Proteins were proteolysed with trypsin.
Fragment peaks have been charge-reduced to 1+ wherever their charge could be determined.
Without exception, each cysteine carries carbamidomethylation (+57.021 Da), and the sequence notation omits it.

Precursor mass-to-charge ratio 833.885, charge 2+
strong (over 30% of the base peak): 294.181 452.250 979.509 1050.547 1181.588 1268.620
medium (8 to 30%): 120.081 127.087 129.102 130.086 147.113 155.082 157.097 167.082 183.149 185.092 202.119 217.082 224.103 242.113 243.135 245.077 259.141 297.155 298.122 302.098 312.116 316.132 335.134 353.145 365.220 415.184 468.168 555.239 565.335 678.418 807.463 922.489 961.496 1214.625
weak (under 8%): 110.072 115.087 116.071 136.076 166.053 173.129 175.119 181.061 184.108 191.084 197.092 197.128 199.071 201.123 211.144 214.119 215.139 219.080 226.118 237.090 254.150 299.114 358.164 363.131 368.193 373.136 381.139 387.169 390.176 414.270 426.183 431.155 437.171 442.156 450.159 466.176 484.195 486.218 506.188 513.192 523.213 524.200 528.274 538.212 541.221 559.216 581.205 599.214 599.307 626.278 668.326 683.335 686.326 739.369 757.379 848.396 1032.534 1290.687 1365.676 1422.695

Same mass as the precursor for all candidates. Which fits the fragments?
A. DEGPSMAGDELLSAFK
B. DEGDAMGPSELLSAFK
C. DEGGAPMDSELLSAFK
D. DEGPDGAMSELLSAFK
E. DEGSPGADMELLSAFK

DEGPSMAGDELLSAFK (A).

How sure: confident
Fragment ions: 1050.55 y10, 979.51 y9, 452.25 y4, 294.18 y2, 1181.59 y11, 1268.62 y12, 242.11 internal GPS, 245.08 b2, 365.22 y3, 217.08 a2, 565.34 y5, 155.08 internal GP, 147.11 y1, 120.08 Imm-F, 302.10 b3, 185.09 internal PS, 127.09 internal GP-CO, 129.10 y1-H2O, 224.10 internal GPS-H2O, 807.46 y7, 157.10 internal PS-CO, 678.42 y6, 167.08 internal PS-H2O, 468.17 b5-H2O, 922.49 y8, 130.09 y1-NH3, 415.18 internal GDEL, 298.12 internal PSM-H2O, 961.50 y9-H2O, 243.14 internal EL, 316.13 internal PSM, 381.14 b4-H2O, 683.34 y13++, 215.14 internal EL-CO, 1365.68 y13, 387.17 internal PSMA, 201.12 internal LS, 559.22 internal PSMAGD, 373.14 internal AGDE, 173.13 internal LS-CO, 219.08 internal SM, 1422.70 y14, 599.21 b6-H2O, 191.08 internal SM-CO, 1032.53 y10-H2O